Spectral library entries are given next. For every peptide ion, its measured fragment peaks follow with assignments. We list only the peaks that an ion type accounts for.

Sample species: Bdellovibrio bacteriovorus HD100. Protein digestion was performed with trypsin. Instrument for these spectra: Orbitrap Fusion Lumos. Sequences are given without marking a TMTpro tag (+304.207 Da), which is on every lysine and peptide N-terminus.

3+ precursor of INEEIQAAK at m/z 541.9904
305.214/517 [cleaved tag]
418.298/170 [b1]
451.320/642 [y1]
522.356/371 [y2]
532.341/999 [b2]
593.393/302 [y3]
661.383/323 [b3]
704.426/438 [y4-17]
790.425/728 [b4]
903.510/123 [b5]
Estimated probability: 99%

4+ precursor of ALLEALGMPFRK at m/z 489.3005
243.134/71 [int LE]
305.215/78 [cleaved tag]
348.257/102 [a1]
376.252/944 [b1]
417.762/170 [y4-17^2]
426.275/228 [y4^2]
451.320/72 [y1]
461.341/175 [a2]
491.794/97 [y5^2]
520.305/999 [y6^2]
574.425/67 [a3]
576.848/342 [y7^2]
602.420/695 [b3]
612.366/561 [y8^2]
667.882/93 [y9-18^2]
676.887/266 [y9^2]
731.462/453 [b4]
802.499/175 [b5]
834.518/63 [y4-17]
Estimated probability: 99%

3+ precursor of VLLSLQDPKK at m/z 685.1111
305.214/363 [cleaved tag]
404.282/440 [b1]
451.319/749 [y1]
490.840/999 [y3^2]
517.366/210 [b2]
630.449/245 [b3]
980.675/235 [y3]
1073.650/356 [b7]
Estimated probability: 95%

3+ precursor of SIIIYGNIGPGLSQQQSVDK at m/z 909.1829
136.075/200 [imm Y]
212.102/95 [int GPG]
305.214/159 [cleaved tag]
325.186/93 [int IGPG]
335.134/115 [int YGN]
392.246/142 [b1]
451.319/591 [y1]
505.329/341 [b2]
566.345/771 [y2]
618.413/931 [b3]
665.413/313 [y3]
731.497/999 [b4]
745.907/246 [y11^2]
752.446/677 [y4]
774.420/114 [y12^2]
863.478/163 [y5-17]
880.505/262 [y5]
894.560/317 [b5]
951.580/252 [b6]
991.532/124 [y6-17]
1008.562/170 [y6]
1037.624/91 [a7]
1065.625/690 [b7]
1136.622/87 [y7]
1178.713/295 [b8]
1223.654/239 [y8]
1235.727/253 [b9]
1490.814/83 [y11]
Estimated probability: 99%